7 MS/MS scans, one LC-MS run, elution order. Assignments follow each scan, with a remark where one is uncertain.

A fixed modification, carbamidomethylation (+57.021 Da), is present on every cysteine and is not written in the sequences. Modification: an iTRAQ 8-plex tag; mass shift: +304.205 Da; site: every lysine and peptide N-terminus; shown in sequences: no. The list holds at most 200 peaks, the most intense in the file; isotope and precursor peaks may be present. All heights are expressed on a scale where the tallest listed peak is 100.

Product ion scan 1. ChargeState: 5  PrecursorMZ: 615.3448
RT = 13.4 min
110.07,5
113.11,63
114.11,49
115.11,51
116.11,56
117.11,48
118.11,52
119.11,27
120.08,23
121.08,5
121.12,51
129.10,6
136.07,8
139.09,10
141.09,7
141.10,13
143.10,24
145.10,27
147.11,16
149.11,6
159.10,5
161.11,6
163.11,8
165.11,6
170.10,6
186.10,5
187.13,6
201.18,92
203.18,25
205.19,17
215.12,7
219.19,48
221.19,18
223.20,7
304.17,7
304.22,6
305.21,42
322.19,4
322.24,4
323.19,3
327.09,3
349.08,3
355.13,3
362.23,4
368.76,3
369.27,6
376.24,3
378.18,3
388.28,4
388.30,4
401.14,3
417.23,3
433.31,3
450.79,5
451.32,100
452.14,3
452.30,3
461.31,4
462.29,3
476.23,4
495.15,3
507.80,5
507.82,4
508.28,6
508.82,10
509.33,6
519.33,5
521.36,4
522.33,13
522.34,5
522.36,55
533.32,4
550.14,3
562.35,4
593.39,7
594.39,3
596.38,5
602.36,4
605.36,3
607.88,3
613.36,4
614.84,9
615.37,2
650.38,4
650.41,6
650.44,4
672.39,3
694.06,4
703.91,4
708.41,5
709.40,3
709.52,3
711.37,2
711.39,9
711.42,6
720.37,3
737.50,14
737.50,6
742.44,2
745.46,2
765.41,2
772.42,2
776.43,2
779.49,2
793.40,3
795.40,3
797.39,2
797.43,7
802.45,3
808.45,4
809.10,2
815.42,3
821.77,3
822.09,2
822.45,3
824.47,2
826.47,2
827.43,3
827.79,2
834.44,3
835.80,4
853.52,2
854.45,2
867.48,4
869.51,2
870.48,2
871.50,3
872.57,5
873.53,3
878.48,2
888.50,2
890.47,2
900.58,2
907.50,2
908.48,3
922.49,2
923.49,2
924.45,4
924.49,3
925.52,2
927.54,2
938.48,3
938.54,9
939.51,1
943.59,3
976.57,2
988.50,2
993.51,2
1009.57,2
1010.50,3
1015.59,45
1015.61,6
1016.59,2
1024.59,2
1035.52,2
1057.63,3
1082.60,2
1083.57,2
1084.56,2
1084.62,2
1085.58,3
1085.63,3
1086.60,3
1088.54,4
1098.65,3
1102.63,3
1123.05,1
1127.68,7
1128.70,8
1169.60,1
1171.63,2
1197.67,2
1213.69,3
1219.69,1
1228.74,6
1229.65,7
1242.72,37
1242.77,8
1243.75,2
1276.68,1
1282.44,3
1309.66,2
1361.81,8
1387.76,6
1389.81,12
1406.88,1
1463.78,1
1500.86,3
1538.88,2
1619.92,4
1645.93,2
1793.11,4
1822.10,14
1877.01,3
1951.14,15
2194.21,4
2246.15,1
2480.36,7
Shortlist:
#1 KYDLNFKEENNN[Deamidated]GAAK (0.50)
#2 KYDLNFKEENN[Deamidated]NGAAK (0.15)
#3 KYDLNFKEEN[Deamidated]NNGAAK (0.10)
#4 KYDLNFKEENNNGAAK at M+1 (0.10)
Either deamidation, or the instrument picked a heavier isotope.
Fragment matches under the best match:
| m/z | ion |
|---|---|
| 451.32 | y_1 |
| 113.11 | reporter ion |
| 116.11 | reporter ion |
| 522.36 | y_2 |
| 118.11 | reporter ion |
| 121.12 | reporter ion |
| 115.11 | reporter ion |
| 114.11 | reporter ion |
| 117.11 | reporter ion |
| 1242.72 | b_5 |
| 119.11 | reporter ion |
| 1951.14 | b_8 |
| 1822.10 | b_7 |
| 1389.81 | b_6 |
| 136.07 | immonium Y |
| 1361.81 | a_6 |
| 1128.70 | b_4 |
| 593.39 | y_3 |
| 2480.36 | b_13 |
| 369.27 | b_1 2+ |
| 1015.61 | b_3 |
| 650.41 | y_4 |
| 737.50 | b_1 |
| 450.79 | b_2 2+ |
| 872.57 | a_2 |
| 2194.21 | b_10 |
| 694.06 | b_9 3+ |
| 808.45 | b_12 3+ |
| 613.36 | b_5-NH3 2+ |
| 709.52 | a_1 |
| 827.43 | b_13 3+ |
| 433.31 | y_1-H2O |
| 993.51 | y_7 |
| 907.50 | y_11-NH3 2+ |
| 900.58 | b_2 |

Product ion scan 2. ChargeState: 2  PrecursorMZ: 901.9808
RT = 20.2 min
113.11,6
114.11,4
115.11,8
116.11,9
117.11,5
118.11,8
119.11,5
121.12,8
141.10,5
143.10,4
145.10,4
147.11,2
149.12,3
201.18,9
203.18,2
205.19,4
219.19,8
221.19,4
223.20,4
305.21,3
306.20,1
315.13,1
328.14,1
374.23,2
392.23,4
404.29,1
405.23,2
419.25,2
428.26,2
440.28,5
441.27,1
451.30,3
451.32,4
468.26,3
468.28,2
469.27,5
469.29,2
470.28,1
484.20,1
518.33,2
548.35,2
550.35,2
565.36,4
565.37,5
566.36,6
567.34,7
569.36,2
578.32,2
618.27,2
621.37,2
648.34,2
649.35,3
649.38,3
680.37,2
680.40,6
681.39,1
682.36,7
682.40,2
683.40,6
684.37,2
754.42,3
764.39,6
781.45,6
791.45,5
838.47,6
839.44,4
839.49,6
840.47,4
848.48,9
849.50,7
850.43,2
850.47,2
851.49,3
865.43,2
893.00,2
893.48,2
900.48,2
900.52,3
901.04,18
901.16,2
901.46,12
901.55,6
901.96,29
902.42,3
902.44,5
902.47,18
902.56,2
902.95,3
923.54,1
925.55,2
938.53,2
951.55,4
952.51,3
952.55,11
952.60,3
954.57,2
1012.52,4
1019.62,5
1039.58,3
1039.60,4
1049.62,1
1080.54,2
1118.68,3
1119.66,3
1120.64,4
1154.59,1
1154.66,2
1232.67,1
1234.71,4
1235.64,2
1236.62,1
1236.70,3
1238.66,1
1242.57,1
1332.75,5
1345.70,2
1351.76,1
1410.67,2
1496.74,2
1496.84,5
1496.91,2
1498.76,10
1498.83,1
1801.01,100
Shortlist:
#1 SWAN[Deamidated]TFPENK (0.80)
Fragment matches:
| m/z | ion |
|---|---|
| 116.11 | reporter ion |
| 118.11 | reporter ion |
| 121.12 | reporter ion |
| 115.11 | reporter ion |
| 113.11 | reporter ion |
| 764.39 | b_4 |
| 117.11 | reporter ion |
| 791.45 | y_4 |
| 119.11 | reporter ion |
| 114.11 | reporter ion |
| 565.36 | y_2 |
| 1012.52 | b_6 |
| 451.32 | y_1 |
| 305.21 | cleaved tag |
| 1039.58 | y_6 |
| 893.48 | precursor-NH3 2+ |
| 865.43 | b_5 |
| 621.37 | a_3 |
| 938.53 | y_5 |
| 578.32 | b_2 |
| 1154.59 | y_7 |

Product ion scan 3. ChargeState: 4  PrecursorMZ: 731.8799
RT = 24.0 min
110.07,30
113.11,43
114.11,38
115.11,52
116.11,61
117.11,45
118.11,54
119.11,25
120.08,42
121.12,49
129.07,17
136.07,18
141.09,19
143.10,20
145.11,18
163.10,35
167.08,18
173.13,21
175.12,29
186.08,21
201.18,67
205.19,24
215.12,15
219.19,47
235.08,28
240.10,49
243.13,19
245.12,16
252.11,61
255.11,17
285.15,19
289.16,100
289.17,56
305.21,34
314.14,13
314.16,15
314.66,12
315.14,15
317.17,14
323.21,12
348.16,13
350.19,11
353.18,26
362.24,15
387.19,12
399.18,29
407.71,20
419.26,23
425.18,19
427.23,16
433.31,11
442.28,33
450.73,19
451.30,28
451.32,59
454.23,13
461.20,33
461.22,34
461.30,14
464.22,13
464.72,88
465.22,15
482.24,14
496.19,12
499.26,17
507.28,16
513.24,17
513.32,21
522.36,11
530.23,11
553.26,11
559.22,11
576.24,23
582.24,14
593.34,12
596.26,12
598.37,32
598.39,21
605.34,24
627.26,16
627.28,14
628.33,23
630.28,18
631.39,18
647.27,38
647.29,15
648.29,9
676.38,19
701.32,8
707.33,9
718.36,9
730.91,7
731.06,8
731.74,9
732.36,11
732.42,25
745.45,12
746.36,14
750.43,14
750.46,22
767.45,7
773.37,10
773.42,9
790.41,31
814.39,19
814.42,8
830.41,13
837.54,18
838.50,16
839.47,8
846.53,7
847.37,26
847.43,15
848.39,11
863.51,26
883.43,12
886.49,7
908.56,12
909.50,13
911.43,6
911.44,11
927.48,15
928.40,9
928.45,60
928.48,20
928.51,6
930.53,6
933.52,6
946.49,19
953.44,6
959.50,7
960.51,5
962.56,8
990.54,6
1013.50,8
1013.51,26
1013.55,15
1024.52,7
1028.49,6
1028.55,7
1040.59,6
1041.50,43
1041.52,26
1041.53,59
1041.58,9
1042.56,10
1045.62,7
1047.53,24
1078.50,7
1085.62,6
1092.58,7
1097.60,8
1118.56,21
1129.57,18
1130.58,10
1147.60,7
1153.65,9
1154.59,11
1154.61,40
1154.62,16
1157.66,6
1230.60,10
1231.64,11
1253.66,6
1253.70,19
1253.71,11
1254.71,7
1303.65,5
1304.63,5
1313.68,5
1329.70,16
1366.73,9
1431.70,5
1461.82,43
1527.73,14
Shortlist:
#1 HADADNILVIQQGQATVTVANGN[Deamidated]NR (0.30)
#2 HADADNILVIQQGQATVTVAN[Deamidated]GNNR (0.20)
Fragment matches under the best match:
| m/z | ion |
|---|---|
| 289.16 | y_2 |
| 464.72 | b_6 2+ |
| 116.11 | reporter ion |
| 928.45 | b_6 |
| 1041.53 | b_7 |
| 118.11 | reporter ion |
| 115.11 | reporter ion |
| 121.12 | reporter ion |
| 117.11 | reporter ion |
| 113.11 | reporter ion |
| 1154.61 | b_8 |
| 114.11 | reporter ion |
| 442.28 | b_1 |
| 110.07 | immonium H |
| 175.12 | y_1 |
| 119.11 | reporter ion |
| 628.33 | b_3 |
| 513.32 | b_2 |
| 407.71 | b_5 2+ |
| 1253.70 | b_9 |
| 814.39 | b_5 |
| 427.23 | int(IQQG) |
| 315.14 | y_6-NH3 2+ |
| 465.22 | b_6 2+ 13C |
| 927.48 | y_9-H2O |
| 350.19 | b_4 2+ |
| 707.33 | y_14-NH3 2+ |
| 1024.52 | b_7-NH3 |
| 1254.71 | b_9 13C |
| 911.43 | b_6-NH3 |
| 990.54 | b_16 2+ |

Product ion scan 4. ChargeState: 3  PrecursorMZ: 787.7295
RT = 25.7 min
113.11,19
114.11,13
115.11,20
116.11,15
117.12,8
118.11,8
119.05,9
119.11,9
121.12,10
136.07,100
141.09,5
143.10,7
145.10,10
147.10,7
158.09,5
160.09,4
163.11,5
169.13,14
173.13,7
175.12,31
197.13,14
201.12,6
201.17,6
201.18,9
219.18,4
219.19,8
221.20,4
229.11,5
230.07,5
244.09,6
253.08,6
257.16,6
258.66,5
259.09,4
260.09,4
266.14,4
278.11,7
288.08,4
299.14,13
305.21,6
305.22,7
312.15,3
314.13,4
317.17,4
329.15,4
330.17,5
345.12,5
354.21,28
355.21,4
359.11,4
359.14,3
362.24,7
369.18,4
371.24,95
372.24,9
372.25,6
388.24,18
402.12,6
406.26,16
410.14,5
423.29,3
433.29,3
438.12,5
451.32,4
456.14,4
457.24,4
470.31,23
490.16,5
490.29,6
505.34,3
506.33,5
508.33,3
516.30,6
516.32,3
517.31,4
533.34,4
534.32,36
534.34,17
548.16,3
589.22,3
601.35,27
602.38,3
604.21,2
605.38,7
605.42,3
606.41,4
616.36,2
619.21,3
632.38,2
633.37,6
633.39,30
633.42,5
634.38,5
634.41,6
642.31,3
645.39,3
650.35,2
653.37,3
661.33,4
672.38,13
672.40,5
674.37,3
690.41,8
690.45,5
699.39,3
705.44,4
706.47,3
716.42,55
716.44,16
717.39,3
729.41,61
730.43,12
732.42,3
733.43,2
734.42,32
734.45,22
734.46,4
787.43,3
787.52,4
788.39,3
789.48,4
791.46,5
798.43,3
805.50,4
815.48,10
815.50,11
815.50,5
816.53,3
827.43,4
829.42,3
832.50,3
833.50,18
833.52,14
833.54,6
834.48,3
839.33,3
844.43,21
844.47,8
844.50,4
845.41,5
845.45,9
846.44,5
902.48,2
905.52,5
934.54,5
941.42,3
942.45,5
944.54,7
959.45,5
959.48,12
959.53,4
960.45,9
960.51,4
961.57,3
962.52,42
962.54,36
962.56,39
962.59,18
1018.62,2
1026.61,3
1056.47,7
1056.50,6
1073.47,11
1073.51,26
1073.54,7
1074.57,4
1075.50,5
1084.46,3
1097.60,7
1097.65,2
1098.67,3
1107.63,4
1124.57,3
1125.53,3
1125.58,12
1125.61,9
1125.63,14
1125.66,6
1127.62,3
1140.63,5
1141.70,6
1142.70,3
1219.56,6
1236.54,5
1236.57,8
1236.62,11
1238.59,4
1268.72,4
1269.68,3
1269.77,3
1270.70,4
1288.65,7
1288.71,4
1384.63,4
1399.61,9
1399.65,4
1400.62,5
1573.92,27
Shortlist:
#1 TQVTVEYYNDN[Deamidated]GAMVPVR (0.99)
Share of listed intensity explained: 51%
Bond coverage: 16 of 17
Fragment matches:
| m/z | ion |
|---|---|
| 136.07 | immonium Y |
| 371.24 | y_3 |
| 729.41 | y_7 |
| 716.42 | b_4-H2O |
| 962.54 | b_6 |
| 534.32 | b_2 |
| 175.12 | y_1 |
| 633.39 | b_3 |
| 354.21 | y_3-NH3 |
| 601.35 | y_5 |
| 1073.51 | y_10 |
| 470.31 | y_4 |
| 734.45 | b_4 |
| 844.43 | y_8 |
| 115.11 | reporter ion |
| 113.11 | reporter ion |
| 833.50 | b_5 |
| 406.26 | b_1 |
| 116.11 | reporter ion |
| 197.13 | int(VP) |
| 169.13 | int(VP-CO) |
| 114.11 | reporter ion |
| 672.38 | y_6 |
| 959.48 | y_9 |
| 815.50 | b_5-H2O |
| 121.12 | reporter ion |
| 1125.61 | b_7 |
| 1399.61 | y_12 |
| 119.11 | reporter ion |
| 118.11 | reporter ion |
| 1236.57 | y_11 |
| 117.12 | reporter ion |
| 173.13 | int(VT-CO) |
| 1056.47 | y_10-NH3 |
| 1288.65 | b_8 |
| 278.11 | int(YN) |
| 944.54 | b_6-H2O |
| 244.09 | int(N[Deamidated]GA) |
| 201.12 | int(VT) |
| 257.16 | y_2-NH3 |
| 1219.56 | y_11-NH3 |
| 516.30 | b_2-H2O |
| 402.12 | int(NDN[Deamidated]G) |
| 506.33 | a_2 |
| 942.45 | y_9-NH3 |
| 158.09 | y_1-NH3 |
| 330.17 | int(TVE) |
| 288.08 | int(DN[Deamidated]G) |
| 517.31 | b_2-H2O 13C |
| 717.39 | b_4-NH3 |
| 616.36 | b_3-NH3 |

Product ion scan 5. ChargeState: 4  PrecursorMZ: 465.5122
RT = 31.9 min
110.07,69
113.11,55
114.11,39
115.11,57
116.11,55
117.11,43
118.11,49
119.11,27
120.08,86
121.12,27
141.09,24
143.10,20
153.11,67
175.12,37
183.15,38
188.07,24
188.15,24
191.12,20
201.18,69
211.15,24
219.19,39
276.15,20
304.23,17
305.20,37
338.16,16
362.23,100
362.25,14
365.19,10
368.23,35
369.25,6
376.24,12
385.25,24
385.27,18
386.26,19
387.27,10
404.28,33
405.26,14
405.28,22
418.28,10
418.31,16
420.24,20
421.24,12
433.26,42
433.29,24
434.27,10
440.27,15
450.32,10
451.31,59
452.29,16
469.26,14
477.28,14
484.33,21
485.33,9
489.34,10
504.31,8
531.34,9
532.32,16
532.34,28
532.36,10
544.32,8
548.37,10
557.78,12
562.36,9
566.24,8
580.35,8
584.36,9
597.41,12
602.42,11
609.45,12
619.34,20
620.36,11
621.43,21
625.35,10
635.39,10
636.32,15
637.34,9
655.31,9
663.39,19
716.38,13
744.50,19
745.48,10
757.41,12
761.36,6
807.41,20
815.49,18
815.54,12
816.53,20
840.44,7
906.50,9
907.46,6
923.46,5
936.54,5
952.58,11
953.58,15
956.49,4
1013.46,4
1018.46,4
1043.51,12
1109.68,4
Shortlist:
#1 GAADMGVHAFIVPIR at M+1 (0.99)
Share of listed intensity explained: 36%
Bond coverage: 11 of 14
Fragment matches:
| m/z | ion |
|---|---|
| 362.23 | b_1 |
| 110.07 | immonium H |
| 115.11 | reporter ion |
| 113.11 | reporter ion |
| 116.11 | reporter ion |
| 118.11 | reporter ion |
| 117.11 | reporter ion |
| 114.11 | reporter ion |
| 175.12 | y_1 |
| 368.23 | y_3-NH3 |
| 119.11 | reporter ion |
| 121.12 | reporter ion |
| 385.25 | y_3 |
| 484.33 | y_4 |
| 807.41 | b_6 |
| 619.34 | b_4 |
| 953.58 | y_8 13C |
| 597.41 | y_5 |
| 557.78 | b_9 2+ |
| 1043.51 | b_8 |
| 952.58 | y_8 |
| 620.36 | y_11 2+ |
| 485.33 | y_4 13C |
| 504.31 | b_3 |

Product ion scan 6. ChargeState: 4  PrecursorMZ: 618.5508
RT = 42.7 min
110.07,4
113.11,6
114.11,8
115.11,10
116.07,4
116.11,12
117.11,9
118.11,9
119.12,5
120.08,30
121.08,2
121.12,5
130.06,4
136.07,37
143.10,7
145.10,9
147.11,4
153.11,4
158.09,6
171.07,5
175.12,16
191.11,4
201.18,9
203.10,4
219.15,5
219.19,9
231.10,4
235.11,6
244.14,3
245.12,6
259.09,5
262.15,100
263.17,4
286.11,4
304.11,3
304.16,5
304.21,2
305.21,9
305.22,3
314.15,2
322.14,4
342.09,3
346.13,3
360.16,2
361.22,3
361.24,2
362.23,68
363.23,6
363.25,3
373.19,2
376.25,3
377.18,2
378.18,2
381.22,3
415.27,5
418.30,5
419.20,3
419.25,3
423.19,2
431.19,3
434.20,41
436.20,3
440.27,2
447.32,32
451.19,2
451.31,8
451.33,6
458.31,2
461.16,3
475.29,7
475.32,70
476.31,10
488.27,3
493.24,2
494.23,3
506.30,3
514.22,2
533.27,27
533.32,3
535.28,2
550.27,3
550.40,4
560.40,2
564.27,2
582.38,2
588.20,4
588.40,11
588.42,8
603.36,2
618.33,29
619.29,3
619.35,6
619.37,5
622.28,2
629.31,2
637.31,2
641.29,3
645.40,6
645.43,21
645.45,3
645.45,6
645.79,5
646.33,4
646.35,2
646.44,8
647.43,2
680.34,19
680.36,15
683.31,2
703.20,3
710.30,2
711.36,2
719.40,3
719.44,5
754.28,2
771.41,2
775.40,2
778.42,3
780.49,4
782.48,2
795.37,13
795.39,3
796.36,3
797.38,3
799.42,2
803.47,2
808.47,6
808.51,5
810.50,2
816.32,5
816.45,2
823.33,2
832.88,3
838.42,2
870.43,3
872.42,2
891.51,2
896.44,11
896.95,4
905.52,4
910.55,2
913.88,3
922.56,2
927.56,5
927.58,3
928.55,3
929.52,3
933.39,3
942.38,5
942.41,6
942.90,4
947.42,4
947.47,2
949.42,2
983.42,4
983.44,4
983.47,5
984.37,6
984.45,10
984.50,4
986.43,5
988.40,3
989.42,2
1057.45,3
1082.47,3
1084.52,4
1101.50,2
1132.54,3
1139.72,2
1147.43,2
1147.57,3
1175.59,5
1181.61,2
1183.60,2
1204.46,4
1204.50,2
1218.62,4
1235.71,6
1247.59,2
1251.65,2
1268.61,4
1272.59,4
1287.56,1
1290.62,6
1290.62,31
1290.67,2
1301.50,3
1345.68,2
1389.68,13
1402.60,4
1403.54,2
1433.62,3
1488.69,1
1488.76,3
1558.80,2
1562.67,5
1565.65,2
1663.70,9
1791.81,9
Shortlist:
#1 GILGYTEDDVVSTDFVGDSR, carrying a sodium ion in place of a proton (+21.982 Da) at an undetermined site (0.90)
Fragment matches:
| m/z | ion |
|---|---|
| 262.15 | y_2 |
| 475.32 | b_2 |
| 362.23 | b_1 |
| 434.20 | y_4 |
| 136.07 | immonium Y |
| 447.32 | a_2 |
| 533.27 | y_5 |
| 645.43 | b_4 |
| 680.34 | y_6 |
| 175.12 | y_1 |
| 1389.68 | b_10 |
| 795.37 | y_7 |
| 116.11 | reporter ion |
| 588.40 | b_3 |
| 115.11 | reporter ion |
| 1663.70 | y_15 |
| 117.11 | reporter ion |
| 118.11 | reporter ion |
| 114.11 | reporter ion |
| 942.41 | y_17 2+ |
| 245.12 | y_2-NH3 |
| 158.09 | y_1-NH3 |
| 113.11 | reporter ion |
| 808.47 | b_5 |
| 1290.62 | b_9 |
| 1562.67 | y_14 |
| 121.12 | reporter ion |
| 119.12 | reporter ion |
| 1175.59 | b_8 |
| 231.10 | int(TE) |
| 1272.59 | b_9-H2O |
| 286.11 | int(STD-H2O) |
| 983.44 | y_9 |
| 780.49 | a_5 |
| 913.88 | y_16 2+ |
| 244.14 | y_2-H2O |
| 304.11 | int(STD) |
| 1433.62 | y_13 |
| 796.36 | y_7 13C |
| 933.39 | y_17-H2O 2+ |
| 1488.76 | b_11 |
| 377.18 | y_3 |
| 560.40 | a_3 |
| 891.51 | b_6-H2O |

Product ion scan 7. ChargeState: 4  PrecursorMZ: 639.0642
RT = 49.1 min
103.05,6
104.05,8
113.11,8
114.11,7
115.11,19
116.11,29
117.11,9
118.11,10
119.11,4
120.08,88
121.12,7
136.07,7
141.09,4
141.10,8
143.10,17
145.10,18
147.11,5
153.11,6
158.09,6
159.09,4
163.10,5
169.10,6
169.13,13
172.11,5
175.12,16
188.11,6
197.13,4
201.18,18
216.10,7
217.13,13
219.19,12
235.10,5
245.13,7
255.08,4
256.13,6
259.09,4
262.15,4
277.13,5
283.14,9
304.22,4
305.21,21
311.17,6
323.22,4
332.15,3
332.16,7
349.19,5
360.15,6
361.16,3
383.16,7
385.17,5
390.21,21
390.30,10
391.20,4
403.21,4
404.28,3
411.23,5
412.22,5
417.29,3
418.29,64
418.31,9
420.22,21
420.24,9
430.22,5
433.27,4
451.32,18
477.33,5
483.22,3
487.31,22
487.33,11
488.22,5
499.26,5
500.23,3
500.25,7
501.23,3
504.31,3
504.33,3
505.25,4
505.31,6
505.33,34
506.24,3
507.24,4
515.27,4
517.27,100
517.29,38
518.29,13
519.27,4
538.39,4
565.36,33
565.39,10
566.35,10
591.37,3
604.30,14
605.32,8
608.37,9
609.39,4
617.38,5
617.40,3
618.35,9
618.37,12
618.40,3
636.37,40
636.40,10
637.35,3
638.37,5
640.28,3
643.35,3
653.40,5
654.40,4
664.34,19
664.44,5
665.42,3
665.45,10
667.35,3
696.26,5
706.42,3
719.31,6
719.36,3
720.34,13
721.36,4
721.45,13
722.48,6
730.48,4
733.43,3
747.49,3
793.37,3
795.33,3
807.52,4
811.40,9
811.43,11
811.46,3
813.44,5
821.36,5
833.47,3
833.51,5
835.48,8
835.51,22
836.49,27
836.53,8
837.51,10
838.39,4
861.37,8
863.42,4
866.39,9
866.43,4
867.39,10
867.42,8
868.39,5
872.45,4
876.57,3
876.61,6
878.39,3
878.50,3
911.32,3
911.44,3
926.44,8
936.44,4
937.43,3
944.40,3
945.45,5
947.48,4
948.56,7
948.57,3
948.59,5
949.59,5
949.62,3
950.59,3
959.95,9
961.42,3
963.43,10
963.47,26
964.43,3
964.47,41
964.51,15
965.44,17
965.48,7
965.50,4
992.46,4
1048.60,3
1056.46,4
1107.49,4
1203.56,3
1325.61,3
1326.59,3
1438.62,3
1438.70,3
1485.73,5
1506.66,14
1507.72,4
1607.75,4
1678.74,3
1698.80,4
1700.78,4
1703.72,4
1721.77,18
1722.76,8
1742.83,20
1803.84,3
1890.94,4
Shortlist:
#1 ISMPVNTPGQFEDFFPASSR and a sodium ion in place of a proton (+21.982 Da), position not fixed by the fragments (0.90)
Fragment matches:
| m/z | ion |
|---|---|
| 517.27 | y_5 |
| 418.29 | b_1 |
| 636.37 | b_3 |
| 505.33 | b_2 |
| 116.11 | reporter ion |
| 487.31 | b_2-H2O |
| 420.22 | y_4 |
| 305.21 | cleaved tag |
| 1742.83 | b_13 |
| 664.34 | y_6 |
| 115.11 | reporter ion |
| 1721.77 | y_15 |
| 175.12 | y_1 |
| 1506.66 | y_13 |
| 118.11 | reporter ion |
| 390.30 | a_1 |
| 618.35 | b_3-H2O |
| 117.11 | reporter ion |
| 811.40 | y_7 |
| 608.37 | a_3 |
| 104.05 | immonium M |
| 113.11 | reporter ion |
| 861.37 | y_15 2+ |
| 926.44 | y_8 |
| 121.12 | reporter ion |
| 245.13 | y_2-NH3 |
| 500.25 | y_5-NH3 |
| 114.11 | reporter ion |
| 311.17 | int(PVN) |
| 158.09 | y_1-NH3 |
| 696.26 | int(PGQFE[Cation:Na]D) |
| 499.26 | y_5-H2O |
| 412.22 | int(PVNT) |
| 349.19 | y_3 |
| 477.33 | a_2 |
| 119.11 | reporter ion |
| 1703.72 | y_15-H2O |
| 262.15 | y_2 |
| 733.43 | b_4 |

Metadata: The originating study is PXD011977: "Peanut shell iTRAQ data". Source organism: Arachis hypogaea. Digestion protease: trypsin. The mass spectrometer was TripleTOF 5600.